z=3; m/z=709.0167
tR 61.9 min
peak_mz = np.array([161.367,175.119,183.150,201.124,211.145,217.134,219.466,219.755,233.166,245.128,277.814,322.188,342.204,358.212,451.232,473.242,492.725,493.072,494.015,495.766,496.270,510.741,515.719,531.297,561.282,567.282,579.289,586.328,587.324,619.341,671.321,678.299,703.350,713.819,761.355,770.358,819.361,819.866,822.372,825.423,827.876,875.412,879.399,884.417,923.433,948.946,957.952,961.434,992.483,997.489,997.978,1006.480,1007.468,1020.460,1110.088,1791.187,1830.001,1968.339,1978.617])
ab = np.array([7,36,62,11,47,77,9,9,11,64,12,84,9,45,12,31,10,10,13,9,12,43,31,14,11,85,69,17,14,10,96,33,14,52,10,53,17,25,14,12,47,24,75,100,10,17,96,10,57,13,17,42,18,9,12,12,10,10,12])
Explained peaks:
m/z 175.119: y1+
m/z 183.150: a2+
m/z 211.145: b2+
m/z 217.134: PF-CO internal
m/z 245.128: PF internal
m/z 322.188: y2+
m/z 342.204: LDI internal
m/z 358.212: b3+
m/z 451.232: y3+
m/z 473.242: PFLD internal
m/z 561.282: y4-H2O+
m/z 579.289: y4+
m/z 586.328: b5+
m/z 671.321: y18+++
m/z 678.299: y12++
m/z 713.819: y13++
m/z 761.355: y14-H2O++
m/z 770.358: y14++
m/z 819.361: y15-NH3++
m/z 819.866: y15-NH3++ M+1
m/z 822.372: y7+
m/z 827.876: y15++
m/z 875.412: y16-H2O++
m/z 879.399: y8+
m/z 884.417: y16++
m/z 948.946: y17-H2O++
m/z 957.952: y17++
m/z 992.483: y9+
m/z 1006.480: y18++
First choice: LPFLDIAPLDIGGADQEFR + a calcium ion in place of two protons (+37.947 Da) (site open)
Certainty: 0.90
Observed mass: 2124.028 Da

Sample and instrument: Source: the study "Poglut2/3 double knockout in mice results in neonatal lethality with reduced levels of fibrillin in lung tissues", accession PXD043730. Source organism: Mus musculus. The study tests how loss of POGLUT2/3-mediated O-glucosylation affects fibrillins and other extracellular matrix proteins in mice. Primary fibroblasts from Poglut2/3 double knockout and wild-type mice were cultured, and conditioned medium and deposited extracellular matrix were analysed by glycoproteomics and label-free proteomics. Digest: trypsin. Peptides were fragmented with HCD and the spectra were recorded on Q Exactive.